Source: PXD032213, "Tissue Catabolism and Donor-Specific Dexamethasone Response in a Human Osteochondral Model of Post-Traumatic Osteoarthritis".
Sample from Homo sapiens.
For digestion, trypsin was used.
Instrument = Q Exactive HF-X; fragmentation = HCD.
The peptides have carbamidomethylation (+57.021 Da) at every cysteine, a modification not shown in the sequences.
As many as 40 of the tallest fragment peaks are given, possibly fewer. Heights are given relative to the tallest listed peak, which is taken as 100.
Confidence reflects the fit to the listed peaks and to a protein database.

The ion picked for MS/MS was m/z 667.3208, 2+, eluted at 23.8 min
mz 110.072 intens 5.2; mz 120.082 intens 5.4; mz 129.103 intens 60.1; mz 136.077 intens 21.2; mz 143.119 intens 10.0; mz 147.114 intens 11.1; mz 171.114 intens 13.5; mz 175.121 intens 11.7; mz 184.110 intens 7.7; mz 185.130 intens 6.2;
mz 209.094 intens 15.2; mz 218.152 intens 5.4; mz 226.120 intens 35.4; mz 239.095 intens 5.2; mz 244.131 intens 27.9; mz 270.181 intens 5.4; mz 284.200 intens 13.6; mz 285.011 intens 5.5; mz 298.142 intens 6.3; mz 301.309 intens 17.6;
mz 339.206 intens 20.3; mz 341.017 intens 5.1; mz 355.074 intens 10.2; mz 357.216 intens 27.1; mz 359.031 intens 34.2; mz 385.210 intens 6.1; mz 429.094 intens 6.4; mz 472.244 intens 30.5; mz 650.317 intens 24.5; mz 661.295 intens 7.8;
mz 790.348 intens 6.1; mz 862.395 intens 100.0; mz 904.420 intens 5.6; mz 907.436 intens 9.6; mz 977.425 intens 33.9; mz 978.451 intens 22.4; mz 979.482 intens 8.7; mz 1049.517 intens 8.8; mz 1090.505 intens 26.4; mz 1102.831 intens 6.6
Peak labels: y1 (175.121) | y5 (650.317) | y7 (862.395) | y8 (977.425) | y9 (1090.505) | b2 (244.131) | b3 (357.216) | b4 (472.244) | b2-H2O (226.120) | b3-H2O (339.206) | int. AL (185.130)
Leading candidate: DKLDPDMALCR, 99%
Modified residues: only the fixed ones
Monoisotopic mass: 1332.6166 Da
Error: +7.8 ppm
Intensity explained: 50%
Bond coverage: 5 of 10
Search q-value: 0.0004
Precursor neutral mass: 1332.627 Da
Order taken from the database: D1-K2, P5-D6, M7-C10